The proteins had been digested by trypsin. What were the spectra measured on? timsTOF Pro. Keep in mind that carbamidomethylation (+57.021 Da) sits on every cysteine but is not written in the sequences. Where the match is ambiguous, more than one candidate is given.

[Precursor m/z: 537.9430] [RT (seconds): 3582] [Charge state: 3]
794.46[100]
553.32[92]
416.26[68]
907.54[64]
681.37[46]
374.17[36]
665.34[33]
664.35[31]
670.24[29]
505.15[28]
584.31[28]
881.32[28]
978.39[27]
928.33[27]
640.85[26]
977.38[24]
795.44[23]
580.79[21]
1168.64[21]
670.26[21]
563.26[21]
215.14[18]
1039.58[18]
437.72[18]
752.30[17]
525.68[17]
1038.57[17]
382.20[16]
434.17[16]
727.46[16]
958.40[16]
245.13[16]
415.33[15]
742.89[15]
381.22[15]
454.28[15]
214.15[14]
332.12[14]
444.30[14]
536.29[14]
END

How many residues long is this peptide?
Its length is 13 residues.

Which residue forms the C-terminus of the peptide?
Arginine (R)

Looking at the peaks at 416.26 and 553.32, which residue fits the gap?
Spacing 137.06 -> histidine (H), residue mass 137.06.

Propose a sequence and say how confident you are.
EAMLEMLLQHQIR
Est. probability: 99%
Next best: none found

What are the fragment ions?
y3+ = 416.26; y4+ = 553.32; y5+ = 681.37; y6+ = 794.46; y7+ = 907.54; y7++ = 454.28; y8+ = 1038.57; y9++ = 584.31; y10++ = 640.85; b3+ = 332.12; y4-NH3+ = 536.29; y5-NH3+ = 664.35; internal-ML = 245.13; internal-MLE = 374.17; y8+ 13C = 1039.58

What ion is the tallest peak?
You are looking at y6+ at m/z 794.46, which corresponds to the last 6 residues (LQHQIR), charge 1+.

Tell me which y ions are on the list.
y3, y4, y5, y6, y7, y8, y9 and y10.